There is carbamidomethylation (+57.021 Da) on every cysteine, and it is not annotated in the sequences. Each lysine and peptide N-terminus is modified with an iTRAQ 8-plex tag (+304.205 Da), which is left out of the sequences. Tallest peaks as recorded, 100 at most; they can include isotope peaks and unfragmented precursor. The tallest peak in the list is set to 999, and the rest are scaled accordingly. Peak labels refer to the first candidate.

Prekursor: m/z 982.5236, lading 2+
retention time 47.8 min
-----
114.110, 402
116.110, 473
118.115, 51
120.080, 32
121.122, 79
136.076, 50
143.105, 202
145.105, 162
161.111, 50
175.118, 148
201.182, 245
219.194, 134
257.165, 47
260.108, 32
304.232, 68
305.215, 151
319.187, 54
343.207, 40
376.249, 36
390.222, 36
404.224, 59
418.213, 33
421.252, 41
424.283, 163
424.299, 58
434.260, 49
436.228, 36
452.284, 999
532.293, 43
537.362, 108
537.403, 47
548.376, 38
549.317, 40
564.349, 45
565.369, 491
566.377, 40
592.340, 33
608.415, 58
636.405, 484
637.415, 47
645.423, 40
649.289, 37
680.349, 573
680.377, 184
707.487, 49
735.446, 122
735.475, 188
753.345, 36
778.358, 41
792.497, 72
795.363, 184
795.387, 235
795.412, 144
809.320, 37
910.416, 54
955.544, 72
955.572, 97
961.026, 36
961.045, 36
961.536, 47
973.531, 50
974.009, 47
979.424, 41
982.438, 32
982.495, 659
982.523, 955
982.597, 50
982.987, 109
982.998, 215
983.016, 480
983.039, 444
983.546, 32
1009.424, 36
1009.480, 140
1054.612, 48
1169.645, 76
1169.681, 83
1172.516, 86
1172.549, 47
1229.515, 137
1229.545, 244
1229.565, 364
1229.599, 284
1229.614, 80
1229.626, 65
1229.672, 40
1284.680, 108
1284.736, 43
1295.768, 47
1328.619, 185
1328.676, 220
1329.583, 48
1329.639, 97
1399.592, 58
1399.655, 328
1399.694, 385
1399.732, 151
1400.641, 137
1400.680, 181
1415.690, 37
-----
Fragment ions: 175.118: y1+, 421.252: y3+, 549.317: y4+, 680.349: y5+, 795.387: y6+, 910.416: y7+, 1009.480: y8+, 1172.549: y9+, 1229.565: y10+, 1328.619: y11+, 1399.655: y12+, 452.284: b1+, 565.369: b2+, 636.405: b3+, 735.475: b4+, 792.497: b5+, 955.544: b6+, 1054.612: b7+, 1169.645: b8+, 1284.680: b9+, 257.165: y2-NH3+, 404.224: y3-NH3+, 532.293: y4-NH3+, 778.358: y6-NH3+, 424.283: a1+, 537.362: a2+, 608.415: a3+, 973.531: precursor-H2O++, 974.009: precursor-NH3++, 982.523: precursor++, 260.108: int(MQ), 136.076: Y immonium, 305.215: cleaved tag, 114.110: tag reporter, 116.110: tag reporter, 118.115: tag reporter, 121.122: tag reporter, 566.377: b2+ 13C
Possible identities:
  FIAVGYVDDMQFVR, 0.99
Calculated monoisotopic mass: 1963.0180 Da | Explained intensity: 52% | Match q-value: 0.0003 | Organism: Felis catus | Precursor neutral mass: 1963.033 Da | Order not shown by the fragments: F12-V13

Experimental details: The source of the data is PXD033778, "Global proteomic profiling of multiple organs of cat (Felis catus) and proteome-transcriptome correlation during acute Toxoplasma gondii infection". The analysed material came from Felis catus. Sample conditions: time: 7 days post-infection. Enzyme: trypsin. Data were collected on TripleTOF 5600.